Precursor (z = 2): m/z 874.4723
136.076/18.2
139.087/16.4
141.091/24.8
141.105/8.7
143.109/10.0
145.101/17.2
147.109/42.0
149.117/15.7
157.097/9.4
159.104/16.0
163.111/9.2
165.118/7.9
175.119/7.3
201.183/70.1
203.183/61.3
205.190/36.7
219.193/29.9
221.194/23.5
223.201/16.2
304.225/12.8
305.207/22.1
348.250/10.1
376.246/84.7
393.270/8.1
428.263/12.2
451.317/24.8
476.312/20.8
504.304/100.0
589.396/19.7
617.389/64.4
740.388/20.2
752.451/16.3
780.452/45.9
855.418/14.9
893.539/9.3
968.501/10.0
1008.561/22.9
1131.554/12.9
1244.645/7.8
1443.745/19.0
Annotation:
  451.317 y1 +K[iTRAQ8plex]
  740.388 y3 +C[Carbamidomethyl]E
  855.418 y4 +D
  968.501 y5 +I
  1131.554 y6 +Y
  1244.645 y7 +L
  376.246 b1 +[iTRAQ8plex]-A
  504.304 b2 +Q
  617.389 b3 +L
  780.452 b4 +Y
  893.539 b5 +I
  1008.561 b6 +D
  348.250 a1
  476.312 a2
  589.396 a3
  136.076 imm(Y)
Interpretation: [iTRAQ8plex]-AQLYIDC[Carbamidomethyl]EK[iTRAQ8plex]
Confidence: 99%
Elemental formula: C63[13C]14H126N18[15N]2O23S
Calculated mass: 1746.9436 Da
Error: -7.7 ppm
Bonds covered: 7 of 8
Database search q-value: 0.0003
Protein match: Thrombospondin-1 (THBS1, A0A452F1G2)
Residues: 212-220
Taxon: Capra hircus
Measured neutral mass: 1746.930 Da
Order taken from the database: C7-E8

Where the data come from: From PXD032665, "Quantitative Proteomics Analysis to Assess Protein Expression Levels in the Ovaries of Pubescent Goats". The sample was taken from Capra hircus. The digestion used trypsin. These spectra were measured on Q Exactive HF.